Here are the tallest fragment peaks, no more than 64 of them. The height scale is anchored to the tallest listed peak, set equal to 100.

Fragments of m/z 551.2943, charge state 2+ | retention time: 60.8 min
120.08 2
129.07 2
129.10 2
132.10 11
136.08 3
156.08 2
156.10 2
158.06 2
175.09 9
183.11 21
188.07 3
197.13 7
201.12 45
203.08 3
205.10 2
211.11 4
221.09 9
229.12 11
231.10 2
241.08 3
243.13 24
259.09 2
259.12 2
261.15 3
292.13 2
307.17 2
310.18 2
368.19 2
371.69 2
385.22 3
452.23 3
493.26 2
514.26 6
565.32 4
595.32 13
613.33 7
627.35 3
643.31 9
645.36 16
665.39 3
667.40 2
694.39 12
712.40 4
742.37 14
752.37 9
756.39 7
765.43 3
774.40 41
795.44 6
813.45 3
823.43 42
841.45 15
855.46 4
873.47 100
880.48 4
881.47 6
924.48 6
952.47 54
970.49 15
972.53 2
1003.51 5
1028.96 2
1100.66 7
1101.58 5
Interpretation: EVVERVEEL (prob. 0.99)
Formula: C47H80N12O18
Calculated monoisotopic mass: 1100.5714 Da
Explained intensity: 74%
From protein: Probable helicase with zinc finger domain (HELZ, P42694)
Residues: 926-934
Residues whose order the peaks leave open: none
Fragment ions:
120.08 2 n/a
129.07 2 n/a
129.10 2 n/a
132.10 11 y1
136.08 3 n/a
156.08 2 n/a
156.10 2 n/a
158.06 2 n/a
175.09 9 n/a
183.11 21 n/a
188.07 3 n/a
197.13 7 n/a
201.12 45 a2
203.08 3 n/a
205.10 2 n/a
211.11 4 b2-H2O
221.09 9 n/a
229.12 11 b2
231.10 2 int(EE-CO)
241.08 3 int(EE-H2O)
243.13 24 y2-H2O
259.09 2 int(EE)
259.12 2 n/a
261.15 3 y2
292.13 2 n/a
307.17 2 b5(2+)
310.18 2 b3-H2O
368.19 2 n/a
371.69 2 n/a
385.22 3 int(VER)
452.23 3 n/a
493.26 2 n/a
514.26 6 int(ERVE)
565.32 4 n/a
595.32 13 b5-H2O
613.33 7 b5
627.35 3 y5-H2O
643.31 9 n/a
645.36 16 y5
665.39 3 n/a
667.40 2 n/a
694.39 12 b6-H2O
712.40 4 b6
742.37 14 n/a
752.37 9 n/a
756.39 7 y6-H2O
765.43 3 n/a
774.40 41 y6
795.44 6 n/a
813.45 3 a7
823.43 42 b7-H2O
841.45 15 b7
855.46 4 y7-H2O
873.47 100 y7
880.48 4 n/a
881.47 6 n/a
924.48 6 n/a
952.47 54 b8-H2O
970.49 15 b8
972.53 2 y8
1003.51 5 n/a
1028.96 2 n/a
1100.66 7 n/a
1101.58 5 p

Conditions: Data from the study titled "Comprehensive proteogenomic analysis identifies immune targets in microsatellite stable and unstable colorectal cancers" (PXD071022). Source organism: Homo sapiens. These are peptides measured without any protease digest. Instrument of acquisition: Orbitrap Ascend.